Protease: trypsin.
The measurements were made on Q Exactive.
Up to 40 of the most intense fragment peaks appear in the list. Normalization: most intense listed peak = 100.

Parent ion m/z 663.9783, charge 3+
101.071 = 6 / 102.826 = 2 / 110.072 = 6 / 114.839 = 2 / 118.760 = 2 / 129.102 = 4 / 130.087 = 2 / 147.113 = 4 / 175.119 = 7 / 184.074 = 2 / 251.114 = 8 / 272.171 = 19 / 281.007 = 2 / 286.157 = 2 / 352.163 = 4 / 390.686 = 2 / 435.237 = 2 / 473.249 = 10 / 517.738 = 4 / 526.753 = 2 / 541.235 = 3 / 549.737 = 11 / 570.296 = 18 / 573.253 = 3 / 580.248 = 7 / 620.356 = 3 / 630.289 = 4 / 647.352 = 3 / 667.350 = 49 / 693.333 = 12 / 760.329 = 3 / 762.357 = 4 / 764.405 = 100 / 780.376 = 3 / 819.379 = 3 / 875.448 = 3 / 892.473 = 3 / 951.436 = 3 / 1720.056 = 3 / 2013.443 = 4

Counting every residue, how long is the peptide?
Length: 20 residues.

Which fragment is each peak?
764.405 y8
667.350 y7
570.296 y6
693.333 b7
549.737 b11^2
473.249 y5
251.114 b2
580.248 b6
175.119 y1
110.072 imm H
101.071 imm Q
762.357 b8-H2O
352.163 b3
875.448 y9-NH3
951.436 b10
892.473 y9
780.376 b8
819.379 b9-H2O
390.686 b8^2

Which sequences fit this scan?
[+42.0106]-AHTGGNLSGNM[+15.9949]QPPPPSGGR [0.99]